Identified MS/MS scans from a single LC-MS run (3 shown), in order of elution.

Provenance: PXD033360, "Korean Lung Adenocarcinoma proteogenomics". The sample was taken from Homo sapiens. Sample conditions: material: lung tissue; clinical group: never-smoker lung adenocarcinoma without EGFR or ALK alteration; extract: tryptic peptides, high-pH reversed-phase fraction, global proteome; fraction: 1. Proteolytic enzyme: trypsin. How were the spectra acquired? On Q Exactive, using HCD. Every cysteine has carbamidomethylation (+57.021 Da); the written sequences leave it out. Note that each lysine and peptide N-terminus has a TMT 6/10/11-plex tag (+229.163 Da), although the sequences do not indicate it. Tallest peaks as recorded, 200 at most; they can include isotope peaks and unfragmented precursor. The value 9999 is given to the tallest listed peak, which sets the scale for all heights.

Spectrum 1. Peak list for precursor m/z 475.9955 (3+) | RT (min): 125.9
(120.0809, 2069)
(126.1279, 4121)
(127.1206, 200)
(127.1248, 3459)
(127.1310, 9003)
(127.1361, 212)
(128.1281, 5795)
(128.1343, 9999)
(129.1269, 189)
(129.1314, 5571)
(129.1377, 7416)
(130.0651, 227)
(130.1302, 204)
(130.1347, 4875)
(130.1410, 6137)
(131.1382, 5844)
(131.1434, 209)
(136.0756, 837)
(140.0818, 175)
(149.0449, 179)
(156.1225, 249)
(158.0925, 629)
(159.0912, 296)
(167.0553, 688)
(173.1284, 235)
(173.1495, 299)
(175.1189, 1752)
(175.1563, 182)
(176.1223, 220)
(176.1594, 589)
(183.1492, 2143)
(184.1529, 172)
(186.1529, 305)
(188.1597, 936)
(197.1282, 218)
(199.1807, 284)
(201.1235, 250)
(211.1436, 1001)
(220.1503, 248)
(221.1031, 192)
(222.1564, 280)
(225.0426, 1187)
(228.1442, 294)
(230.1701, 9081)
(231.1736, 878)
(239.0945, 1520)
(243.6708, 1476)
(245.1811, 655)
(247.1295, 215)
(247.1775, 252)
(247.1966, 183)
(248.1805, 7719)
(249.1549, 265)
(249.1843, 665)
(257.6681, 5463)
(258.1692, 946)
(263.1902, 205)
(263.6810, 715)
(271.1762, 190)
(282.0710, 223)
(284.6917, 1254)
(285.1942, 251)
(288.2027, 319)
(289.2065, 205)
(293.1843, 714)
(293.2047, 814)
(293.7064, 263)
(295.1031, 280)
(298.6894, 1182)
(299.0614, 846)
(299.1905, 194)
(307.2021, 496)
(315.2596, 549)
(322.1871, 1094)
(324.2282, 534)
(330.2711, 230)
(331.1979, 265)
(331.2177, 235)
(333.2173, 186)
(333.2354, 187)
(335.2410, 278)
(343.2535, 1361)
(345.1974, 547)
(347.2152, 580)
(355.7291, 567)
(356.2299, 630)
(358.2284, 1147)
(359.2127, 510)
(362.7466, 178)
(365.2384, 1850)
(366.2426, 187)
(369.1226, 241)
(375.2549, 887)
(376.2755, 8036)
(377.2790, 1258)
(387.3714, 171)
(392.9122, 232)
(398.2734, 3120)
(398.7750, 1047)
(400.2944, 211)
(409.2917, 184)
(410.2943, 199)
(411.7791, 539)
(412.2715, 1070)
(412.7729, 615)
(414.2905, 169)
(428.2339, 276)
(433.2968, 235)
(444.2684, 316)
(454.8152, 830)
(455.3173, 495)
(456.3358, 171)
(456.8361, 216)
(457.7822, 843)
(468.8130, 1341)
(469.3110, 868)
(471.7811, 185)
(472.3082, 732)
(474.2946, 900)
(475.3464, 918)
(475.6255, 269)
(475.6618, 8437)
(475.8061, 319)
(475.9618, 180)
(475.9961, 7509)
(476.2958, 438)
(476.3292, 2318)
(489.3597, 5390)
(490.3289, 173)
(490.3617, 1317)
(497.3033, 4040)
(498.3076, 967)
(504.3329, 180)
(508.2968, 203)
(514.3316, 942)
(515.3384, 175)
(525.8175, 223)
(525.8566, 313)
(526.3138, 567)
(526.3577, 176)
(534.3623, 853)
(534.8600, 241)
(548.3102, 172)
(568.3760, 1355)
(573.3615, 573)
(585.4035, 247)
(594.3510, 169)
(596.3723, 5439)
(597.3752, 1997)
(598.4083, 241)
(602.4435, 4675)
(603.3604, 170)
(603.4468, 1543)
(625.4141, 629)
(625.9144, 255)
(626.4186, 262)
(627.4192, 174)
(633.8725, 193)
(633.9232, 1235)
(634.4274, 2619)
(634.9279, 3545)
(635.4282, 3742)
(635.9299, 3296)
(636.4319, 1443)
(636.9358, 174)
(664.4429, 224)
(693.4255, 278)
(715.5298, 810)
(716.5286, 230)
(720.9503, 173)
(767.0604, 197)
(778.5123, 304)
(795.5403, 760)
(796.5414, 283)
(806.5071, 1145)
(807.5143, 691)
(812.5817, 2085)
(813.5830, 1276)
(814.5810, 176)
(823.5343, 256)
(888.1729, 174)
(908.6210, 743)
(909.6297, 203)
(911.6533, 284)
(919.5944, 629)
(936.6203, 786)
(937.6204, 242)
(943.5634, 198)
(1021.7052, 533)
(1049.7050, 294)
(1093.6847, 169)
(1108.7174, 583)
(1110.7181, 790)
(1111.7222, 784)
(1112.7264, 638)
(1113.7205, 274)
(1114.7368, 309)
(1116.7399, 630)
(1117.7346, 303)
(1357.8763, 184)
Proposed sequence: QRVPILLK with an M+1 precursor
Confidence: confident, 99%
Modified residues: only the fixed ones
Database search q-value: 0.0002
Protein: Eukaryotic translation initiation factor 4 gamma 3 (EIF4G3, O43432)
Precursor neutral mass: 1424.965 Da (M+1 peak)
Identified fragments:
reporter ion: 126.1279
reporter ion: 127.1206
reporter ion: 127.1248
reporter ion: 127.1310
reporter ion: 127.1361
reporter ion: 128.1281
reporter ion: 128.1343
reporter ion: 129.1269
reporter ion: 129.1314
reporter ion: 129.1377
reporter ion: 130.1302
reporter ion: 130.1347
reporter ion: 130.1410
reporter ion: 131.1382
reporter ion: 131.1434
internal-PI-CO: 183.1492
internal-PI-CO M+1: 184.1529
internal-VP: 197.1282
internal-PI: 211.1436
tag ion: 230.1701
tag ion M+1: 231.1736
y2(2+): 245.1811
b2-NH3(2+): 249.1549
b2(2+): 257.6681
b2(2+) M+1: 258.1692
b3-NH3(2+): 298.6894
b3-NH3(2+) M+1: 299.1905
b3(2+): 307.2021
internal-PIL: 324.2282
b4-NH3(2+): 347.2152
b4(2+): 355.7291
b4(2+) M+1: 356.2299
b1: 358.2284
y1: 376.2755
y1 M+1: 377.2790
b5(2+): 412.2715
b5(2+) M+1: 412.7729
b6(2+): 468.8130
b6(2+) M+1: 469.3110
p(3+): 475.6618
p(3+) M+1: 475.9961
p(3+) M+2: 476.3292
y2: 489.3597
y2 M+1: 490.3617
b2-NH3: 497.3033
b2-NH3 M+1: 498.3076
b2: 514.3316
b2 M+1: 515.3384
a3: 585.4035
b3-NH3: 596.3723
b3-NH3 M+1: 597.3752
y3: 602.4435
y3 M+1: 603.4468
b4-NH3: 693.4255
y4: 715.5298
y4 M+1: 716.5286
a5: 795.5403
a5 M+1: 796.5414
b5-NH3: 806.5071
b5-NH3 M+1: 807.5143
y5: 812.5817
y5 M+1: 813.5830
y5 M+2: 814.5810
b5: 823.5343
a6: 908.6210
a6 M+1: 909.6297
y6: 911.6533
b6-NH3: 919.5944
b6: 936.6203
b6 M+1: 937.6204
a7: 1021.7052
b7: 1049.7050

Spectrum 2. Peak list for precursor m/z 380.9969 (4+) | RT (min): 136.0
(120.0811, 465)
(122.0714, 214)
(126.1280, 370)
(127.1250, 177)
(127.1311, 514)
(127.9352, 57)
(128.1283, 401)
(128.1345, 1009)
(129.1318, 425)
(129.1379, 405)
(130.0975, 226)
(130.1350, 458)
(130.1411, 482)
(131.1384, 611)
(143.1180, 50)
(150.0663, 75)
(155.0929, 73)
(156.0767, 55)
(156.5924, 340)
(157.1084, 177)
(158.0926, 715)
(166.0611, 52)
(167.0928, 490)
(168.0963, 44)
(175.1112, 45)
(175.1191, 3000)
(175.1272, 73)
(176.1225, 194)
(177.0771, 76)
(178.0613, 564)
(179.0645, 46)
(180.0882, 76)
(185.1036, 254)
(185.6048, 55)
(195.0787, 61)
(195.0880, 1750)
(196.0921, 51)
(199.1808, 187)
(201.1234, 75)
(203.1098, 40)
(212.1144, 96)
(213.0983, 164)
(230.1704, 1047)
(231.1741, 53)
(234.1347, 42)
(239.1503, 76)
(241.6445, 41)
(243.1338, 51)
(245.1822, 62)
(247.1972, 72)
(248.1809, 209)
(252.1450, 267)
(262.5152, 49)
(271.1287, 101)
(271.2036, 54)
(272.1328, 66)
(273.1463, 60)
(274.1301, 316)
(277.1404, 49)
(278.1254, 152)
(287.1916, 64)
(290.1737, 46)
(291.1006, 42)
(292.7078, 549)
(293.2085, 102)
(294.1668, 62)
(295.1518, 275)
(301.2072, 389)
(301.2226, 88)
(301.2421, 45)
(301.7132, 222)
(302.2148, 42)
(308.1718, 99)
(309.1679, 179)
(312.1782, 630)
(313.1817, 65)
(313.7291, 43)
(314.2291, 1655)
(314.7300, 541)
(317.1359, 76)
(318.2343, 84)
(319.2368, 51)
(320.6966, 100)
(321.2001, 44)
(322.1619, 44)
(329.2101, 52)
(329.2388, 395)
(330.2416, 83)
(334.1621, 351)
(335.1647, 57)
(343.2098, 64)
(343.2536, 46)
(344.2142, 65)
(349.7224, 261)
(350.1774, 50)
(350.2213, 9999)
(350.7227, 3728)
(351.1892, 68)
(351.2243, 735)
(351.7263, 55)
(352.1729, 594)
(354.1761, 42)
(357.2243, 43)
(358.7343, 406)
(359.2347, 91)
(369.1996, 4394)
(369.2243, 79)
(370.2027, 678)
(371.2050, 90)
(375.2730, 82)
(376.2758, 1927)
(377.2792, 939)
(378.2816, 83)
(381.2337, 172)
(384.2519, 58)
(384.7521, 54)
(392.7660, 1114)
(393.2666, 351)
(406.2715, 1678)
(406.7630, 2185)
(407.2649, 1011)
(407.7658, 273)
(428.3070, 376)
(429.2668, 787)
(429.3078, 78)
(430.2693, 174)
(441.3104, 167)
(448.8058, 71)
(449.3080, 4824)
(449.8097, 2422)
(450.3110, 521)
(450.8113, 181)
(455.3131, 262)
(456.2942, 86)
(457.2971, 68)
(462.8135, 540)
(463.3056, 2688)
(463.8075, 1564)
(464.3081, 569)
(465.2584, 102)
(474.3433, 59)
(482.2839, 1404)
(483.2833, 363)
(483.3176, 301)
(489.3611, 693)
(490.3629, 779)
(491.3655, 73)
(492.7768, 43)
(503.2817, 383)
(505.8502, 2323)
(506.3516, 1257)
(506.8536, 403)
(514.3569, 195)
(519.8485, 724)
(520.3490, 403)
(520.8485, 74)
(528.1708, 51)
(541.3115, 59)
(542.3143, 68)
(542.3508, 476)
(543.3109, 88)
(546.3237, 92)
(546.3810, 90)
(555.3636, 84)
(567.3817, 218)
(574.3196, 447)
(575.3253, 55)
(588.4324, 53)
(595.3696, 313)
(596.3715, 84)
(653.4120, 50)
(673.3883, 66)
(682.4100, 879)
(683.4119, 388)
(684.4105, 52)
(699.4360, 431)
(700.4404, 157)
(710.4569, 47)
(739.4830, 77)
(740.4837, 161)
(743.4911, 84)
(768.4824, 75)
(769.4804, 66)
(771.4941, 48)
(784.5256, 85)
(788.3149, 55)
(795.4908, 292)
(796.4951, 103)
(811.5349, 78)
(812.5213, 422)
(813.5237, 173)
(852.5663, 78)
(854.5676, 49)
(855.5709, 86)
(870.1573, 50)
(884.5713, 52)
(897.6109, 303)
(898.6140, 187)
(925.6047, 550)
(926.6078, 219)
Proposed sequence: VVRDILLIGHR with an M+1 precursor
Confidence: confident, 99%
Modified residues: only the fixed ones
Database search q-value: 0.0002
Protein: Cytoplasmic phosphatidylinositol transfer protein 1 (PITPNC1, Q9UKF7)
Precursor neutral mass: 1519.958 Da (M+1 peak)
Identified fragments:
reporter ion: 126.1280
reporter ion: 127.1250
reporter ion: 127.1311
reporter ion: 128.1283
reporter ion: 128.1345
reporter ion: 129.1318
reporter ion: 129.1379
reporter ion: 130.1350
reporter ion: 130.1411
reporter ion: 131.1384
y2(2+): 156.5924
y1-H2O: 157.1084
y1-NH3: 158.0926
internal-GH-CO: 167.0928
internal-GH-CO M+1: 168.0963
y1: 175.1191
y1 M+1: 176.1225
y3(2+): 185.1036
y3(2+) M+1: 185.6048
internal-GH: 195.0880
internal-GH M+1: 196.0921
tag ion: 230.1704
tag ion M+1: 231.1741
y4(2+): 241.6445
b3(2+): 292.7078
b3(2+) M+1: 293.2085
y2-H2O: 294.1668
y2-NH3: 295.1518
a1: 301.2421
internal-IGH: 308.1718
y2: 312.1782
y2 M+1: 313.1817
b1: 329.2388
b1 M+1: 330.2416
b4(2+): 350.2213
b4(2+) M+1: 350.7227
y3-H2O: 351.1892
b4(2+) M+2: 351.2243
b4(2+) M+3: 351.7263
y3-NH3: 352.1729
y3: 369.1996
y3 M+1: 370.2027
internal-VRD: 371.2050
b5(2+): 406.7630
b5(2+) M+1: 407.2649
b5(2+) M+2: 407.7658
b2: 428.3070
b2 M+1: 429.3078
b6(2+): 463.3056
b6(2+) M+1: 463.8075
b6(2+) M+2: 464.3081
y4-NH3: 465.2584
y4: 482.2839
y4 M+1: 483.2833
b7(2+): 519.8485
b7(2+) M+1: 520.3490
b7(2+) M+2: 520.8485
b3-NH3: 567.3817
y5: 595.3696
y5 M+1: 596.3715
b4-NH3: 682.4100
b4-NH3 M+1: 683.4119
b4-NH3 M+2: 684.4105
b4: 699.4360
b4 M+1: 700.4404
a5: 784.5256
b5-NH3: 795.4908
b5-NH3 M+1: 796.4951
b5: 812.5213
b5 M+1: 813.5237
a6: 897.6109
a6 M+1: 898.6140
b6: 925.6047
b6 M+1: 926.6078

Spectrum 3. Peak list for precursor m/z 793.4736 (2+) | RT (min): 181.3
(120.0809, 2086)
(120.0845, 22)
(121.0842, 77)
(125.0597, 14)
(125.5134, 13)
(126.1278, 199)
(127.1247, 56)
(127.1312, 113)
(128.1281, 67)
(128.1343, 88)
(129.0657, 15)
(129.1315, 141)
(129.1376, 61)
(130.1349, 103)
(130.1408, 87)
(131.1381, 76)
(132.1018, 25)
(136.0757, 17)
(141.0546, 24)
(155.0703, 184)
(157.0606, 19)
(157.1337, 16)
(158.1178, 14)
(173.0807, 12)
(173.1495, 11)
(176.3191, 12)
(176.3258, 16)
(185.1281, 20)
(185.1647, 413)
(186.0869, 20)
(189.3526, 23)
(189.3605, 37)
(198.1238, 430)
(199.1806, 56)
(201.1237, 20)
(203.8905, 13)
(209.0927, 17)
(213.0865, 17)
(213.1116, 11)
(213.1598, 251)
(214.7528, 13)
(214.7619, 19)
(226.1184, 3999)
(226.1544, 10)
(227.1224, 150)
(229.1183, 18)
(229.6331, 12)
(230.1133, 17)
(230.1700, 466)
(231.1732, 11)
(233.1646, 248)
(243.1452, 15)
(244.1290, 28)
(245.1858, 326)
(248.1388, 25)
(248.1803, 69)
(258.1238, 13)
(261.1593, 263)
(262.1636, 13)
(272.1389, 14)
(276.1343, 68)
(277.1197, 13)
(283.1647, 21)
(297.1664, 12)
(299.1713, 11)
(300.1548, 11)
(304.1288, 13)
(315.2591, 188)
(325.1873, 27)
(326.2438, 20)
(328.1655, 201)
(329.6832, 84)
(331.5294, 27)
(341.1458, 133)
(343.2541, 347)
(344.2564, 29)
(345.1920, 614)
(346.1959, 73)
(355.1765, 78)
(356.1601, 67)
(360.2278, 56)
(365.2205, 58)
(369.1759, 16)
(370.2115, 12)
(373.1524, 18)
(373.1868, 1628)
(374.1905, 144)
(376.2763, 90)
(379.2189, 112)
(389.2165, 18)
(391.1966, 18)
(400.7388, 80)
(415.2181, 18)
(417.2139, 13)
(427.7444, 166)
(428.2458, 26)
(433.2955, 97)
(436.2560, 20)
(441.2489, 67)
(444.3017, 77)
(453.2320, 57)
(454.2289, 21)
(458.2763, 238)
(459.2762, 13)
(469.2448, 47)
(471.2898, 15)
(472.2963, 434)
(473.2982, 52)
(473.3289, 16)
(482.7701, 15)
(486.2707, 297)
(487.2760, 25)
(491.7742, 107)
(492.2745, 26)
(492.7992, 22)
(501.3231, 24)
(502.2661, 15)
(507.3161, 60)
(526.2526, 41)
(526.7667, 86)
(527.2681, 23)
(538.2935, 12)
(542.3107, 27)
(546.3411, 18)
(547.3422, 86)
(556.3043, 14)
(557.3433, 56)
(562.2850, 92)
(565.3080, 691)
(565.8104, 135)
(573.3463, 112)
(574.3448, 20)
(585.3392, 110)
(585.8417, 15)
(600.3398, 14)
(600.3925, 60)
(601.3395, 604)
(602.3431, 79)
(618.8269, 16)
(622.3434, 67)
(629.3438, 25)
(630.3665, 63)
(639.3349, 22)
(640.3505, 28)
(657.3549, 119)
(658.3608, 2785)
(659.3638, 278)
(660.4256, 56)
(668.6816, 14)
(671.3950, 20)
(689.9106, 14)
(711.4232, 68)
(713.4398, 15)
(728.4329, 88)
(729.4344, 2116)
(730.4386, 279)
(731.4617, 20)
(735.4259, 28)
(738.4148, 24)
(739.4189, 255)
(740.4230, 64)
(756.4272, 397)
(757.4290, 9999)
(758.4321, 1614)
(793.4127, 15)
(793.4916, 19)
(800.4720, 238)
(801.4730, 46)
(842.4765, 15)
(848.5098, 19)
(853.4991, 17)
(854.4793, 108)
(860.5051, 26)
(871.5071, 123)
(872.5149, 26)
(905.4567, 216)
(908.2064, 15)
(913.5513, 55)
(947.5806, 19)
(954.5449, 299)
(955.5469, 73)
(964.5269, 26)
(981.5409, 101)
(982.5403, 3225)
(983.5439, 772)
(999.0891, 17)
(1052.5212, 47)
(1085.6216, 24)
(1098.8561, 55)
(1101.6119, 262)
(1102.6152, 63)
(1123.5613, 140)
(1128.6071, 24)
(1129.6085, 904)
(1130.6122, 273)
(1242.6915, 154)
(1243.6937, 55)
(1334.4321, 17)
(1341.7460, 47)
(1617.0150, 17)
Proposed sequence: IEEGVPQFLVLI
Confidence: confident, 99%
Modified residues: only the fixed ones
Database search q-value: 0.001
Protein: Collagen alpha-3(VI) chain (COL6A3, P12111)
Precursor neutral mass: 1584.933 Da
Cleavage: one end was not made by the enzyme
Identified fragments:
imm(F): 120.0809
imm(F) M+1: 121.0842
reporter ion: 126.1278
reporter ion: 127.1247
reporter ion: 127.1312
reporter ion: 128.1281
reporter ion: 128.1343
reporter ion: 129.1315
reporter ion: 129.1376
reporter ion: 130.1349
reporter ion: 130.1408
reporter ion: 131.1381
y1: 132.1018
internal-LV-CO: 185.1647
internal-PQ-CO: 198.1238
internal-LV: 213.1598
internal-PQ: 226.1184
internal-PQ M+1: 227.1224
tag ion: 230.1700
tag ion M+1: 231.1732
internal-FL-CO: 233.1646
y2: 245.1858
internal-QF-CO: 248.1388
internal-FL: 261.1593
internal-FL M+1: 262.1636
internal-QF: 276.1343
a1: 315.2591
internal-VPQ: 325.1873
y3-H2O: 326.2438
b1: 343.2541
b1 M+1: 344.2564
internal-FLV: 360.2278
internal-PQF: 373.1868
internal-PQF M+1: 374.1905
internal-QFL: 389.2165
a2: 444.3017
b2: 472.2963
b2 M+1: 473.2982
internal-PQFL: 486.2707
internal-PQFL M+1: 487.2760
a3: 573.3463
a3 M+1: 574.3448
internal-PQFLV: 585.3392
b3: 601.3395
b3 M+1: 602.3431
a4: 630.3665
b4-H2O: 640.3505
b4: 658.3608
b4 M+1: 659.3638
a5: 729.4344
a5 M+1: 730.4386
b5-H2O: 739.4189
b5-H2O M+1: 740.4230
b5: 757.4290
b5 M+1: 758.4321
b6: 854.4793
a7: 954.5449
a7 M+1: 955.5469
b7-H2O: 964.5269
b7: 982.5403
b7 M+1: 983.5439
a8: 1101.6119
a8 M+1: 1102.6152
b8: 1129.6085
b8 M+1: 1130.6122
b9: 1242.6915
b9 M+1: 1243.6937